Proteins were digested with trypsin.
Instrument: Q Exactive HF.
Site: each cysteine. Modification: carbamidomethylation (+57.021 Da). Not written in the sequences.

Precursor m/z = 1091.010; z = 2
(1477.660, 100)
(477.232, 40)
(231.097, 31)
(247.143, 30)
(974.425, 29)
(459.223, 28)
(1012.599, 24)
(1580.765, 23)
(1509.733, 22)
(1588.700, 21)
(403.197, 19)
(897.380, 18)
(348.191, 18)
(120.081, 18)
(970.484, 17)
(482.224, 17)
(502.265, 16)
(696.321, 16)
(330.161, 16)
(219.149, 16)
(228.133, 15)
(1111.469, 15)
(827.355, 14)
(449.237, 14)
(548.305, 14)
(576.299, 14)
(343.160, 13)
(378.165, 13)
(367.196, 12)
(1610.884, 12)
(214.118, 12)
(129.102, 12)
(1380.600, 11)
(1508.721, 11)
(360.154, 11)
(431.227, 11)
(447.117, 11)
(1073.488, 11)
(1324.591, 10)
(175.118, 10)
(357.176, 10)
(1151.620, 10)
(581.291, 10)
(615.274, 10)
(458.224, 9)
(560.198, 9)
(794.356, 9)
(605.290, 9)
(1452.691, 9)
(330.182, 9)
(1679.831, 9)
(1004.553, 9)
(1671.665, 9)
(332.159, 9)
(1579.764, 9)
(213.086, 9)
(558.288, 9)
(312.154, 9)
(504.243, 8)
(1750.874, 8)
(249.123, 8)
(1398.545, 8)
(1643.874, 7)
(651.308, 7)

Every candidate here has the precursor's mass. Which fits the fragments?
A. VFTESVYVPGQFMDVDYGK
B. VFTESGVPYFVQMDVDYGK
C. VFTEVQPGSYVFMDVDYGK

C = VFTEVQPGSYVFMDVDYGK. How many b and y ions match? 9 for A, 8 for B and 13 for C.

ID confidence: 99%
Peak assignments:
120.081,immonium F
129.102,y1-18
213.086,int(TE-18)
219.149,a2
228.133,int(VQ)
231.097,int(TE)
247.143,b2
249.123,int(FT)
330.182,b3-18
348.191,b3
357.176,int(EVQ)
360.154,int(FTE-18)
367.196,y3
378.165,int(FTE)
449.237,a4
458.224,int(TEVQ)
459.223,b4-18
477.232,b4
482.224,y4
504.243,int(PGSYV)
548.305,a5
558.288,b5-18
576.299,b5
581.291,y5
651.308,int(PGSYVF)
696.321,y6
794.356,y14-18^2
827.355,y7
974.425,y8
1073.488,y9
1380.600,y12
1477.660,y13
1588.700,y14-17